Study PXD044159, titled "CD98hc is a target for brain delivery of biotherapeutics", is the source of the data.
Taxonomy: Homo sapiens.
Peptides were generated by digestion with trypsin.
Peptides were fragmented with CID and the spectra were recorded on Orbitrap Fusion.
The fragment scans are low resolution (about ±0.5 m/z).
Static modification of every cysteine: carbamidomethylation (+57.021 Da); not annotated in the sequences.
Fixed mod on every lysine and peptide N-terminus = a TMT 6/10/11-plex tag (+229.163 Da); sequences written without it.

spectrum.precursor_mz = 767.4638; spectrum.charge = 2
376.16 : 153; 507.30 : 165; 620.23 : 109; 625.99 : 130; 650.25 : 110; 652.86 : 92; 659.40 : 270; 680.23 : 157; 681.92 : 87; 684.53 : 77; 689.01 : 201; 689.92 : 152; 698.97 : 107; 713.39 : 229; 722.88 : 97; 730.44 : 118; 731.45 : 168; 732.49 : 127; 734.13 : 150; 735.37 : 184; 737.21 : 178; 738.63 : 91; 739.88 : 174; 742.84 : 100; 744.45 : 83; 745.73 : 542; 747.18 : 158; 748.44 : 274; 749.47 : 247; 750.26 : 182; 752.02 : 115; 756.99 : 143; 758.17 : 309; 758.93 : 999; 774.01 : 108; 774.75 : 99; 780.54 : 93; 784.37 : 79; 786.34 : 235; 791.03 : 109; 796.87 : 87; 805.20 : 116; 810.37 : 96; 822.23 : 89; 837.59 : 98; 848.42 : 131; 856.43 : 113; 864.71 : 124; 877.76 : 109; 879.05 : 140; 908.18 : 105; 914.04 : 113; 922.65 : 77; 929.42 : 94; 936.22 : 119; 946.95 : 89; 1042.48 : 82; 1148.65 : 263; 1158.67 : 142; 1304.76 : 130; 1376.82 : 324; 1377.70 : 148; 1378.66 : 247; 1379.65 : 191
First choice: RGTLEQIMK (high, 99%)
Mods: only the fixed ones
Calculated mass: 1532.9114 Da
Precursor mass error: +1.1 ppm
Intensity explained: 22%
Bonds covered: 5 of 8
Observed mass: 1532.913 Da
Residues whose order the peaks leave open: G2-E5
Peak assignments: y1 (376.16), y2 (507.30), y3 (620.23), y4-NH3 (731.45), y4 (748.44), precursor-H2O^2+ (758.93), y8 (1148.65), b8 (1158.67)